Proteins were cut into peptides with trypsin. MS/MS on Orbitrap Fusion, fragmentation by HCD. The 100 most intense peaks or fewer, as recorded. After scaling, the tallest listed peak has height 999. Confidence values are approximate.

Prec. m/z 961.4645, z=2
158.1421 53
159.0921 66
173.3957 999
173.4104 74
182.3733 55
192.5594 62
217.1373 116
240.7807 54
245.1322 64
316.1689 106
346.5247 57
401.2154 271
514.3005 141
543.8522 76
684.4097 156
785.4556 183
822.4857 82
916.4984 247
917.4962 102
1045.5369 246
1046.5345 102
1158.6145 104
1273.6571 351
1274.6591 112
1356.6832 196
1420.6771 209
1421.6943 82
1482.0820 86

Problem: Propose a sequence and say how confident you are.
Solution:
1. MLAWM(+15.99)DLEMTGLLPER, 95%

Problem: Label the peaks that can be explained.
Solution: [(1273.6571, "y11"), (401.2154, "y3"), (916.4984, "y8"), (1045.5369, "y9"), (1420.6771, "y12"), (1356.6832, "y12-CH4SO"), (785.4556, "y7"), (684.4097, "y6"), (514.3005, "y4"), (217.1373, "a2"), (1274.6591, "y11 13C"), (316.1689, "b3"), (1158.6145, "y10"), (917.4962, "y8 13C"), (1046.5345, "y9 13C"), (159.0921, "imm(W)"), (245.1322, "b2")]

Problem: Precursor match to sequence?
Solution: The calculated m/z equals 961.4647; accordingly, the error equals -0.2 ppm.